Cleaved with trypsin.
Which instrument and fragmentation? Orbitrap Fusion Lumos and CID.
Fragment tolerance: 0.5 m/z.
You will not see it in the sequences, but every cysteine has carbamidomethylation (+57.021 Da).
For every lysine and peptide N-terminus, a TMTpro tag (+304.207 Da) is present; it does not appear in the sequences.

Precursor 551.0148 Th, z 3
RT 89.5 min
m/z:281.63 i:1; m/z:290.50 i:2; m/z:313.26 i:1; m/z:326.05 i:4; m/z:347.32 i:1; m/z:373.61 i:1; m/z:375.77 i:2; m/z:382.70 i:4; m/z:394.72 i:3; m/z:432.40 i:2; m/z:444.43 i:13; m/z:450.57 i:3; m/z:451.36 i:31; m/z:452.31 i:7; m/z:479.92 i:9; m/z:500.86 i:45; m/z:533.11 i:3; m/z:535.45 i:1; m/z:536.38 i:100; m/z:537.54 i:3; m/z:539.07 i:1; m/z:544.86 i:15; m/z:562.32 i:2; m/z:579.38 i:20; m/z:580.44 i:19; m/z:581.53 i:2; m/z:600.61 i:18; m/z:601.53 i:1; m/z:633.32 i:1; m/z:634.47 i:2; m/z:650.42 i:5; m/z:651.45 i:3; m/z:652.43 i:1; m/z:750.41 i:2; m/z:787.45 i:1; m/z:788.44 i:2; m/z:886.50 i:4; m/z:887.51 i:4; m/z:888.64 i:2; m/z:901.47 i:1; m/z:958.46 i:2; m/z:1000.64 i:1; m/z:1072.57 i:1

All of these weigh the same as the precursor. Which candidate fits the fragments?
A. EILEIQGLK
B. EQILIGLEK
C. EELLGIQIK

Answer: B
The number of matched b and y ions is 1 for A, 11 for B and 2 for C.

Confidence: firm
What each peak is:
  394.72 b4++
  432.40 y5++
  451.36 y1
  452.31 y1 isotope
  479.92 b6++ or y6-H2O++
  536.38 b7++
  562.32 b2
  600.61 y8-H2O++ or b8++
  788.44 b4